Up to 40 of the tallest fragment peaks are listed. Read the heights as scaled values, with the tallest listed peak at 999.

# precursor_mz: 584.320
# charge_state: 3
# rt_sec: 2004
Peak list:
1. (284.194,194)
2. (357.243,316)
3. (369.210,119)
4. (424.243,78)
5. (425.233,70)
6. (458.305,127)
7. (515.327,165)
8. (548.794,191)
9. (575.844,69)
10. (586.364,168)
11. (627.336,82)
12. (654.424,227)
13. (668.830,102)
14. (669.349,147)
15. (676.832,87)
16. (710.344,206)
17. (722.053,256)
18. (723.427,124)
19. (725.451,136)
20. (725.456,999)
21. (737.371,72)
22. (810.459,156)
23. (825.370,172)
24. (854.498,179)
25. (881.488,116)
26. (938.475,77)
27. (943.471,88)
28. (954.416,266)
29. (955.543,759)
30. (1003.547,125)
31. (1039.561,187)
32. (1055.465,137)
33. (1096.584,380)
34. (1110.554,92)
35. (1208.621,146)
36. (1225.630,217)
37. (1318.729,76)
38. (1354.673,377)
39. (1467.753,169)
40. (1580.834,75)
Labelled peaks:
y4: 458.305
y5 +G: 515.327
y6 +A: 586.364
y7 +H: 723.427
y8 +S: 810.459
y9 +A: 881.488
y11 +SA: 1039.561
y12 +G: 1096.584
y12++: 548.794
y13 +E: 1225.630
y14 +E: 1354.673
y15 +L: 1467.753
y16 +L: 1580.834
b3 +GIL: 284.194
y13-NH3: 1208.621
y14-H2O++: 668.830
Call: GILLEEGSAASHAGIVAR - 99%
Monoisotopic mass: 1749.9373 Da
Share of listed intensity explained: 37%
Bond coverage: 12 of 17
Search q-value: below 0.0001
Source protein: phosphoenolpyruvate--protein phosphotransferase (ptsP, A0A0H3C823)
Location: 357-374
Protein's organism: Caulobacter vibrioides
Neutral mass: 1749.938 Da
Residues the ladder does not order: G1-I2, S8-A9, I15-R18

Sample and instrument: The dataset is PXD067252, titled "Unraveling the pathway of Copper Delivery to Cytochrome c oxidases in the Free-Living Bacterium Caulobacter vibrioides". Source species: Caulobacter vibrioides NA1000. Experimental condition: strain: NA1000; material: whole cells. The enzyme used for digestion was trypsin. Recorded on timsTOF Pro.